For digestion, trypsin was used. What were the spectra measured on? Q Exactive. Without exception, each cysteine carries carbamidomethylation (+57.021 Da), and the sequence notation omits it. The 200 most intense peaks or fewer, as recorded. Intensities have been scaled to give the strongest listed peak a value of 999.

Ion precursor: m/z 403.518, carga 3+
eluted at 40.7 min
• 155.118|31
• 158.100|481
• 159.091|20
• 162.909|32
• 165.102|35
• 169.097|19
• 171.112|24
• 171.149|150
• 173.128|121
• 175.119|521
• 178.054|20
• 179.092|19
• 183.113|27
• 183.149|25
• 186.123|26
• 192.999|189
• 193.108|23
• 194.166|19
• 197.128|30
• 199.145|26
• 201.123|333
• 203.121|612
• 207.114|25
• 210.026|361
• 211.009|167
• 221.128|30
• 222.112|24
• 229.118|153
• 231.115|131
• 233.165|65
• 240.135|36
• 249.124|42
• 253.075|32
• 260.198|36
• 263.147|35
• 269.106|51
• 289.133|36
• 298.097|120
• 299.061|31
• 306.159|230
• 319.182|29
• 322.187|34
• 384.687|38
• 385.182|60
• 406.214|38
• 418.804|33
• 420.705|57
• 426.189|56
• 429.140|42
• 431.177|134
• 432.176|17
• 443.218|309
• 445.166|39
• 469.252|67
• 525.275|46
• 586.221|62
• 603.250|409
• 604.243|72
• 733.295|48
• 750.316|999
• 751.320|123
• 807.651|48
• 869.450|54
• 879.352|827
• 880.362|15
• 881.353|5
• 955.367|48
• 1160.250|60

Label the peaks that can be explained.
171.149 [internal VV-CO] | 175.119 [y1] | 199.145 [internal VV] | 201.123 [internal VE-CO] | 203.121 [a2] | 222.112 [y3(2+)] | 229.118 [internal VE] | 231.115 [b2] | 269.106 [internal HM] | 289.133 [y2-NH3] | 298.097 [internal CH] | 306.159 [y2] | 426.189 [y3-NH3] | 429.140 [internal CHM] | 431.177 [y6-H2O(2+)] | 443.218 [y3] | 445.166 [internal FCH] | 586.221 [y4-NH3] | 603.250 [y4] | 733.295 [y5-NH3] | 750.316 [y5] | 751.320 [y5 M+1] | 879.352 [y6] | 880.362 [y6 M+1]

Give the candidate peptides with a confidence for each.
MVVEFCHMR [99%]

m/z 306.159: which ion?
The ion observed at m/z 306.159 is y2. It represents the last 2 residues (MR), charge 1+.

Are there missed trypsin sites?
There are none.